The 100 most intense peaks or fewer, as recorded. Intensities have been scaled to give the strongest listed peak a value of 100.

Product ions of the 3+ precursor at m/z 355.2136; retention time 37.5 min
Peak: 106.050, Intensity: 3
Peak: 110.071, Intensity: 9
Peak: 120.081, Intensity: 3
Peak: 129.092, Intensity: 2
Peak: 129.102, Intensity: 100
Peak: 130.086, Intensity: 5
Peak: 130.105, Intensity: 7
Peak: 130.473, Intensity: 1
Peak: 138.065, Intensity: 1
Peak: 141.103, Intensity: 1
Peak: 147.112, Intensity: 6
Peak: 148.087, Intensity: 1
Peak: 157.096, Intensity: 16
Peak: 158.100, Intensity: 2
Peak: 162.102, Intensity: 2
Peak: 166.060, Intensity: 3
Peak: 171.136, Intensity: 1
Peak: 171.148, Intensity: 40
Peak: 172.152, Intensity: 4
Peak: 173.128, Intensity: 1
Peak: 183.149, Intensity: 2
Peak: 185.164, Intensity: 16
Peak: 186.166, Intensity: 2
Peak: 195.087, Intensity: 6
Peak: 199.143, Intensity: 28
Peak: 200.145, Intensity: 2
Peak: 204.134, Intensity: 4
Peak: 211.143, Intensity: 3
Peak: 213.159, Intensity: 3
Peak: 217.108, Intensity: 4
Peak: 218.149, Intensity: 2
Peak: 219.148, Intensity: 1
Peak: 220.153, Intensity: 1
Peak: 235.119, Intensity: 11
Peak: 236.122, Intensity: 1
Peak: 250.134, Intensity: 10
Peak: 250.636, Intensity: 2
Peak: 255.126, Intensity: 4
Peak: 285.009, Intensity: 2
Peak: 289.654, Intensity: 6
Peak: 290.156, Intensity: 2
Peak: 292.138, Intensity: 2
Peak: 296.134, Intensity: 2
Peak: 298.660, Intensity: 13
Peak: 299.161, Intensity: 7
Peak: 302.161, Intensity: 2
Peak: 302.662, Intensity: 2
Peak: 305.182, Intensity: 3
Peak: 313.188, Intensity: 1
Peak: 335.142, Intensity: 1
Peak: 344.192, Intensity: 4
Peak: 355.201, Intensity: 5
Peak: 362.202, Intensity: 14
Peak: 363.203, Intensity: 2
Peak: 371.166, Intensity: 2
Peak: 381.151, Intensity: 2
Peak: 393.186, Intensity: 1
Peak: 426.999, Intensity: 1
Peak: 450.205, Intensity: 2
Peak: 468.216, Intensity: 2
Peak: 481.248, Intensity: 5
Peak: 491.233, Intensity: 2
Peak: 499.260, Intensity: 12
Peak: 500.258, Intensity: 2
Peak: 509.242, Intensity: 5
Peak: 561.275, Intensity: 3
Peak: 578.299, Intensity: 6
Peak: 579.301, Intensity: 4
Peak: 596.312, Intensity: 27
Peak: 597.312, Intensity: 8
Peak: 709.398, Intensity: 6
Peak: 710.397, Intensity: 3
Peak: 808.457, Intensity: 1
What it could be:
- GVVVLPHGTGK - 99%
Molecular formula: C48H82N14O13; Calculated monoisotopic mass: 1062.6186 Da; Explained intensity: 86%; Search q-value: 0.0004
Identified fragments: immonium H (110.071); a2 (129.102); y1-NH3 (130.086); a2 13C (130.105); y1 (147.112); b2 (157.096); b2 13C (158.100); internal-VV-CO (171.148); internal-VV-CO 13C (172.152); internal-LP-CO (183.149); internal-VL-CO (185.164); internal-VL-CO 13C (186.166); internal-HG (195.087); internal-VV (199.143); internal-VV 13C (200.145); y2 (204.134); internal-LP (211.143); internal-VL (213.159); internal-PH (235.119); internal-PH 13C (236.122); y5++ (250.134); y5++ 13C (250.636); y6-H2O++ (289.654); y6-H2O++ 13C (290.156); internal-PHG (292.138); internal-HGT (296.134); y6++ (298.660); y6++ 13C (299.161); y3 (305.182); y4-H2O (344.192); y4 (362.202); y4 13C (363.203); internal-PHGT (393.186); internal-PHGTG (450.205); y5-H2O (481.248); y5 (499.260); y6-H2O (578.299); y6-H2O 13C (579.301); y6 (596.312); y6 13C (597.312); y7 (709.398); y7 13C (710.397); y8 (808.457)

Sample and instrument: Cleaved with trypsin. Peptides were fragmented with HCD and the spectra were recorded on Q Exactive.